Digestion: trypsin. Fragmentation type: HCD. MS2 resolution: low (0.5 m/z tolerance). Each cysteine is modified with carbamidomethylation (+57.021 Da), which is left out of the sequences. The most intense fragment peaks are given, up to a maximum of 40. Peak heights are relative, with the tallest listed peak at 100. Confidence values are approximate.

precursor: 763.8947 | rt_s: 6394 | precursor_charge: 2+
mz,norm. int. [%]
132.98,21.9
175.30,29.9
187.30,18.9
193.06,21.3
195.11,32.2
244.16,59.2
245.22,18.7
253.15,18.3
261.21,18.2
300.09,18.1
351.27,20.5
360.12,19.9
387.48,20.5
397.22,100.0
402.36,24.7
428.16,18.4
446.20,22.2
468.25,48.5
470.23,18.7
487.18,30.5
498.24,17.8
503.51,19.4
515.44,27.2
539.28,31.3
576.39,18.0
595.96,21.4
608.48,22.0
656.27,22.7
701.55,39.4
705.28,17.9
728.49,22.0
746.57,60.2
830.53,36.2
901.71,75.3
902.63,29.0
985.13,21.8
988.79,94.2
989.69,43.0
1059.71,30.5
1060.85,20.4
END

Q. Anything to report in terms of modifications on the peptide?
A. Yes (cyclisation to pyroglutamate on the N-terminus).

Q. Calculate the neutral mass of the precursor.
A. The neutral mass is 1525.775 Da, from (m/z − 1.00728) × 2.

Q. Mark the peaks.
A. 175.30 [y1]; 402.36 [y4]; 515.44 [y5]; 701.55 [y7]; 830.53 [y8]; 901.71 [y9]; 988.79 [y10]; 1059.71 [y11]; 397.22 [b4]; 468.25 [b5]; 539.28 [b6]; 608.48 [b7-H2O]; 902.63 [y9 isotope]; 989.69 [y10 isotope]; 1060.85 [y11 isotope]

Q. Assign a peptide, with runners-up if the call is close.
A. (-17.03)-QGLDAASAESVLGGLR (99%)

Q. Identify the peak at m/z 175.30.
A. The signal at m/z 175.30 corresponds to y1, namely the last residue (R), charge 1+.

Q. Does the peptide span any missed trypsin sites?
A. It has none.

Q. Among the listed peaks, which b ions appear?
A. b4, b5 and b6.